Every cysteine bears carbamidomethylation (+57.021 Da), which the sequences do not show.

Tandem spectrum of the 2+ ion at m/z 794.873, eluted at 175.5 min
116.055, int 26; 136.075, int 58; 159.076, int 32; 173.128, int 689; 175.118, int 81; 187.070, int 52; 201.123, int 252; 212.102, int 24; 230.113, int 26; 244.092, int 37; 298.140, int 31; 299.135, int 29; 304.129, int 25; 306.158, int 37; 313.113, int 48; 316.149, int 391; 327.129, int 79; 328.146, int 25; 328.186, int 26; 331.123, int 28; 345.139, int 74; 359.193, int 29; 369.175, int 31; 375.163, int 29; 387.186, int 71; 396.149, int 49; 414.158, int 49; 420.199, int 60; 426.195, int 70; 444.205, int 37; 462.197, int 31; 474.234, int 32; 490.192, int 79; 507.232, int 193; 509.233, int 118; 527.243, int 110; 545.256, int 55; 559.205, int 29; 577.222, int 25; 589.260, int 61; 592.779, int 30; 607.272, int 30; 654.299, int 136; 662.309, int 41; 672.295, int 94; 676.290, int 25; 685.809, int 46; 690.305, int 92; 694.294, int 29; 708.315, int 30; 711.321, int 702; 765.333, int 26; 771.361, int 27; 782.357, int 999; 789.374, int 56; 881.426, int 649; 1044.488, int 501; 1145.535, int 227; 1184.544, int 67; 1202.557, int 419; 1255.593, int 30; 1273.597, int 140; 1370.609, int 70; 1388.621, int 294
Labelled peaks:
| m/z | ion |
|---|---|
| 175.118 | y1+ +R |
| 306.158 | y2+ +M |
| 420.199 | y3+ +N |
| 507.232 | y4+ +S |
| 654.299 | y5+ +F |
| 711.321 | y6+ +G |
| 782.357 | y7+ +A |
| 881.426 | y8+ +V |
| 1044.488 | y9+ +Y |
| 1145.535 | y10+ +T |
| 1202.557 | y11+ +G |
| 1273.597 | y12+ +A |
| 1388.621 | y13+ +D |
| 201.123 | b2+ +SI |
| 316.149 | b3+ +D |
| 387.186 | b4+ +A |
| 444.205 | b5+ +G |
| 545.256 | b6+ +T |
| 708.315 | b7+ +Y |
| 694.294 | y6-NH3+ |
| 765.333 | y7-NH3+ |
| 1184.544 | y11-H2O+ |
| 592.779 | y11-H2O++ |
| 1255.593 | y12-H2O+ |
| 1370.609 | y13-H2O+ |
| 685.809 | y13-H2O++ |
| 298.140 | b3-H2O+ |
| 369.175 | b4-H2O+ |
| 426.195 | b5-H2O+ |
| 527.243 | b6-H2O+ |
| 690.305 | b7-H2O+ |
| 789.374 | b8-H2O+ |
| 173.128 | a2+ |
| 359.193 | a4+ |
| 159.076 | int. GT |
| 187.070 | int. DA |
| 212.102 | int. AGT-H2O |
| 230.113 | int. AGT |
| 244.092 | int. DAG |
| 345.139 | int. DAGT |
| 136.075 | imm. Y |
Best hit: SIDAGTYVAGFSNMR
Est. probability: 0.99
Formula: C68H105N19O23S; Theoretical neutral mass: 1587.7351 Da; Bonds covered: 13 of 14; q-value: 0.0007; Neutral mass: 1587.731 Da; Peptide ends: one end was not made by the enzyme; Order taken from the database: S1-I2

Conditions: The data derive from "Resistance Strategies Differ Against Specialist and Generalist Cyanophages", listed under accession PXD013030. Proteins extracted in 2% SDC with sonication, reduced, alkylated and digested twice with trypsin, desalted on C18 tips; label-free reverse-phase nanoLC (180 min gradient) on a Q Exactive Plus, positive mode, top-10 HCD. Conditions of this sample: organism: Synechococcus; treatment: cyanophage infection. Enzyme: trypsin. The data were collected using HCD fragmentation.